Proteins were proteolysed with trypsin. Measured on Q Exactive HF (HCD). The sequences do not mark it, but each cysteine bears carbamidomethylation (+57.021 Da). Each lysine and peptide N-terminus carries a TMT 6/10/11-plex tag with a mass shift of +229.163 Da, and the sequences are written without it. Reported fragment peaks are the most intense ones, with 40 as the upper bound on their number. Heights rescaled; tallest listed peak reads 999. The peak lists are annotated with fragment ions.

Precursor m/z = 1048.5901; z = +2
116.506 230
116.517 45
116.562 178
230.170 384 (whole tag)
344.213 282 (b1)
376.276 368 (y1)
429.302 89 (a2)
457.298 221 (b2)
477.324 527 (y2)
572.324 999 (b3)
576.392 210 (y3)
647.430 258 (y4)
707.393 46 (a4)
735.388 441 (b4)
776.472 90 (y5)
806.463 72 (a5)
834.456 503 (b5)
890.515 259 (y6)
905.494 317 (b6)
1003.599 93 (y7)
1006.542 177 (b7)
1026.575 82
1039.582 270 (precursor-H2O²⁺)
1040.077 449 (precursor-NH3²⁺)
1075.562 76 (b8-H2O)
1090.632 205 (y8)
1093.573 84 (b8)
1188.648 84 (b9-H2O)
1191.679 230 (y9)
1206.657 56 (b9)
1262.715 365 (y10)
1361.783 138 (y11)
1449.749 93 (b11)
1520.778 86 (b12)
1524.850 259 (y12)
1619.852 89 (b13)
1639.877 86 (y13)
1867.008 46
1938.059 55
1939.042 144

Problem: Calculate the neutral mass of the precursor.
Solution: 2095.166 Da; that is (m/z − 1.00728) times 2.

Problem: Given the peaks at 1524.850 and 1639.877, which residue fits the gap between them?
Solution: For a gap of 115.027, the match is aspartate (D), with residue mass 115.027.

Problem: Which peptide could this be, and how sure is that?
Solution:
* NLDYVATSINEAVTK, high, 99%

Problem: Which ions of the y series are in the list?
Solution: y1, y2, y3, y4, y5, y6, y7, y8, y9, y10, y11, y12 and y13.